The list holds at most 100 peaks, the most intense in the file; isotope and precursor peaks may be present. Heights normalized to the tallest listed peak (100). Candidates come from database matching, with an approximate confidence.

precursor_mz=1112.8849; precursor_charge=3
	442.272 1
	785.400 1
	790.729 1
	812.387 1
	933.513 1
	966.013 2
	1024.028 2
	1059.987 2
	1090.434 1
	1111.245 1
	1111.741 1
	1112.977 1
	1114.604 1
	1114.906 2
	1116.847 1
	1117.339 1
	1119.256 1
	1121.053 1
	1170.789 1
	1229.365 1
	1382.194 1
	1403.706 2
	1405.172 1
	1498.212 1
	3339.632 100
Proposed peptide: SLSNSSHVYEWITWNNDLKEGTFVSVPAR
Confidence in the match: tentative
Precursor neutral mass: 3335.633 Da
Annotation: {"1024.028": "y18(2+)", "442.272": "y4", "812.387": "b8", "933.513": "y9"}

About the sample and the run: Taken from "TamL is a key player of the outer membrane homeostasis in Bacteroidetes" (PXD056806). The origin of the sample is Flavobacterium johnsoniae. Sample details: medium: CYE medium. Digestion was done with trypsin. The instrument in this experiment was timsTOF Pro.